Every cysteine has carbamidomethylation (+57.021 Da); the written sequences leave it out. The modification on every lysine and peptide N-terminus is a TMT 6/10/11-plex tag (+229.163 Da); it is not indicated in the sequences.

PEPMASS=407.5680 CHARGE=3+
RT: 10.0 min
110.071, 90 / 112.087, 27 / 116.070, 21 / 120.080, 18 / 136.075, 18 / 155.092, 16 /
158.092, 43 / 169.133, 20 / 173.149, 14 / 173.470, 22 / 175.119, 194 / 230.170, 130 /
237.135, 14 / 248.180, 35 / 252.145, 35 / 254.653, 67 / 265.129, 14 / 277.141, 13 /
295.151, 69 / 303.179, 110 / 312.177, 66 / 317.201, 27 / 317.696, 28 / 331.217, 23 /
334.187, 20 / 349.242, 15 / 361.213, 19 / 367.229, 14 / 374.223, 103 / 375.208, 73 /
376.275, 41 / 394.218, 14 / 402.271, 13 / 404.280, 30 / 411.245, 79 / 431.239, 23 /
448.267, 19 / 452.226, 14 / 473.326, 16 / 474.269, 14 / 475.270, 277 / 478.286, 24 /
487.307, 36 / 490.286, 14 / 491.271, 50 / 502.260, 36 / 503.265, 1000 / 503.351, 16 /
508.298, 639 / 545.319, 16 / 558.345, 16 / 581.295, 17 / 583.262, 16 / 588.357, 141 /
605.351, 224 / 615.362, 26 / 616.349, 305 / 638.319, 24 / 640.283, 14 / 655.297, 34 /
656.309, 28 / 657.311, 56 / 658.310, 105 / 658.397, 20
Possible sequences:
1. SGELPPVHR: 99%
PTMs: only the fixed ones
Molecular formula: C51[13C]4H90N15[15N]O15
Calculated monoisotopic mass: 1219.6876 Da
Share of listed intensity explained: 78%
Cleavages seen: 8 of 8
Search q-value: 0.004
From protein: Uncharacterized protein (CTHT_0001660, G0RZ45)
Location: 18-26
Protein's organism: Chaetomium thermophilum
Order taken from the database: none
Peak identities:
110.071: H immonium
112.087: R-NH3 immonium
158.092: y1-NH3
175.119: y1
230.170: intact tag
237.135: internal VH
254.653: y4²⁺
295.151: y2-NH3
303.179: y5²⁺
312.177: y2
317.201: b1
334.187: internal PVH
374.223: b2
394.218: y3-NH3
411.245: y3
431.239: internal PPVH
475.270: a3
490.286: y4-H2O
491.271: y4-NH3
503.265: b3
508.298: y4
588.357: a4
605.351: y5
616.349: b4

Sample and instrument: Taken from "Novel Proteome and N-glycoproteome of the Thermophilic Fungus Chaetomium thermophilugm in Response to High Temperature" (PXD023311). The analysed material came from Thermochaetoides thermophila. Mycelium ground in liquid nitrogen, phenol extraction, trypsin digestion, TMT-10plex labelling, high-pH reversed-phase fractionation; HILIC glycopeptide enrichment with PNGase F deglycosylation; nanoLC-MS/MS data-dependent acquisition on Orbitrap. Experimental condition: strain: CGMCC 3.17990; material: mycelium; medium: CCM medium; time: 3 days growth; temperature: 30, 50 and 55 °C mixed in one TMT set; fraction: 18. Proteolysis: trypsin. The peptide ions were fragmented by HCD; the mass spectrometer was Q Exactive Plus.